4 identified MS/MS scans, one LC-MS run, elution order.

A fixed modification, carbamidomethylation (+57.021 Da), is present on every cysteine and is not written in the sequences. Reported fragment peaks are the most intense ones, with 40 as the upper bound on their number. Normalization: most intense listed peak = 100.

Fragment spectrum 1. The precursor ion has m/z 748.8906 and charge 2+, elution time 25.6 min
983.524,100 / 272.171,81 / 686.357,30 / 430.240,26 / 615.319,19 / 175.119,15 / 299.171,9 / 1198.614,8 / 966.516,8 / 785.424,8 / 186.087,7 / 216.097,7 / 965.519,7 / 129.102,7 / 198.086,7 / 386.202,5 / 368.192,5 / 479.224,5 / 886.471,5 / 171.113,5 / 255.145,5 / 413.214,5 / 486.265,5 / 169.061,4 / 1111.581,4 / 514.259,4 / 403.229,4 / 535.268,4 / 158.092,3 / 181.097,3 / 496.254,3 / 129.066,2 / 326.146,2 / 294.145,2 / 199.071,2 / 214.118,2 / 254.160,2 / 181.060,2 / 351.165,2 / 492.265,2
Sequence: LGQSQPTVAGQPSAR
P(correct): 99%
PTMs: none
Backbone bonds with an ion: 10 of 14
Species: Homo sapiens
Observed mass: 1495.767 Da
Explained peaks:
129.07	int. AG
158.09	y1-NH3
171.11	b2
175.12	y1
186.09	int. GQ
198.09	int. QS-H2O
216.10	int. QS
299.17	b3
368.19	b4-H2O
386.20	b4
413.21	y4-NH3
430.24	y4
486.27	a5
492.27	y10^2
496.25	b5-H2O
514.26	b5
615.32	y6
686.36	y7
785.42	y8
886.47	y9
965.52	y10-H2O
966.52	y10-H2O 13C
983.52	y10
1111.58	y11
1198.61	y12

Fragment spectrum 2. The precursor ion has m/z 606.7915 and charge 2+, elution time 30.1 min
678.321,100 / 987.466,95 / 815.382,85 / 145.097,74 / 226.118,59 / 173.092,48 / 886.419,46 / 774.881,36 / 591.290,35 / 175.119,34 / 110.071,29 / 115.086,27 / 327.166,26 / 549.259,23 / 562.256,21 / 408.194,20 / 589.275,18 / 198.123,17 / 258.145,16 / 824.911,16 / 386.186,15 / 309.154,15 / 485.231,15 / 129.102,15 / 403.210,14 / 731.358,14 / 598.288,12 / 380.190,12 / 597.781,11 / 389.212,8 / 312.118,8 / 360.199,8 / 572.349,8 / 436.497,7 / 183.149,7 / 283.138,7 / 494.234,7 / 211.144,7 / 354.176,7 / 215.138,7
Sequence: PQTAHSTSPMR
P(correct): 99%
PTMs: none
Backbone bonds with an ion: 7 of 10
Species: Homo sapiens
Observed mass: 1211.568 Da
Explained peaks:
110.07	immonium H
145.10	int. TA-CO
173.09	int. TA
175.12	y1
198.12	a2
226.12	b2
309.15	b3-H2O
327.17	b3
380.19	b4-H2O
386.19	y3-NH3
403.21	y3
408.19	y7^2
485.23	y9-H2O^2
494.23	y9^2
549.26	y10-H2O^2
591.29	y5
597.78	precursor-H2O^2
598.29	precursor-H2O^2 13C
678.32	y6
815.38	y7
886.42	y8
987.47	y9

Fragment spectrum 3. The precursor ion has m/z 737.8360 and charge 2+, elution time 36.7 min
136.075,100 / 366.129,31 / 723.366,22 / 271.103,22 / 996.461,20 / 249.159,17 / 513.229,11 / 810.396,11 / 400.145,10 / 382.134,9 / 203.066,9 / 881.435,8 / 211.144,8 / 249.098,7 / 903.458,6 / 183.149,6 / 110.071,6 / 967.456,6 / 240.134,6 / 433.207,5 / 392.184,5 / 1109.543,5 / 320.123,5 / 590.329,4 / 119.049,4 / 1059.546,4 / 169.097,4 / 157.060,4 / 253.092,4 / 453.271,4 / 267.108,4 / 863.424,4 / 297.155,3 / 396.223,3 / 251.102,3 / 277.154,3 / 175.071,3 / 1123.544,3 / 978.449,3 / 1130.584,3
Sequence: SDYIN(+0.98)ASPIIEHD
P(correct): 99%
PTMs: deamidation on N5
Backbone bonds with an ion: 9 of 12
Species: Homo sapiens
Observed mass: 1473.657 Da
Explained peaks:
110.07	immonium H
136.08	immonium Y
175.07	a2
183.15	int. PI-CO
203.07	b2
211.14	int. PI
249.10	int. EH-H2O
249.16	int. YI-CO
253.09	y2-H2O
267.11	int. EH
271.10	y2
277.15	int. YI
366.13	b3
382.13	y3-H2O
392.18	int. DYI
400.15	y3
453.27	int. PIIE
513.23	y4
590.33	int. PIIEH
723.37	y6
810.40	y7
863.42	y8-H2O
881.44	y8
978.45	y9-H2O
996.46	y9
1109.54	y10

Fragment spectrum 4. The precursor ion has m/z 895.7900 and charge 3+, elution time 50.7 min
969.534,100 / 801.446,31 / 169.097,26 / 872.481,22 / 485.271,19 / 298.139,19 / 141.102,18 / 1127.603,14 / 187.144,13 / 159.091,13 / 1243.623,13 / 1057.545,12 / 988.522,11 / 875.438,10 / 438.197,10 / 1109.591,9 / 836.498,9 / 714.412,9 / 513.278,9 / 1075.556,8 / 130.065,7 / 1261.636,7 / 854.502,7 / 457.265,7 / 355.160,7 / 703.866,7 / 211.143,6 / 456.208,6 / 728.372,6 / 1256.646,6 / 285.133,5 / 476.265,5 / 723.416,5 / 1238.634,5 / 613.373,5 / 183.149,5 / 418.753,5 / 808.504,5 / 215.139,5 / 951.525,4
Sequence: TLTQFHFLSWPAEGTPASTRPLLD
P(correct): 99%
PTMs: none
Backbone bonds with an ion: 13 of 23
Species: Homo sapiens
Observed mass: 2684.348 Da
Explained peaks:
141.10	int. PA-CO
159.09	immonium W
169.10	int. PA
183.15	int. PL-CO
187.14	a2
211.14	int. PL
215.14	b2
285.13	int. FH
298.14	int. PAE
355.16	int. PAEG
456.21	int. PAEGT
457.27	y4
476.27	y9-H2O^2
485.27	y9^2
513.28	int. PASTR
703.87	y14-H2O^2
714.41	y6
728.37	b6
801.45	y7
872.48	y8
875.44	b7
951.53	y9-H2O
969.53	y9
988.52	b8
1057.55	b9-H2O
1075.56	b9
1109.59	y11-H2O
1127.60	y11
1238.63	y12-H2O
1243.62	b10-H2O
1256.65	y12
1261.64	b10

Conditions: The sample was obtained from Homo sapiens. Fragmentation | HCD.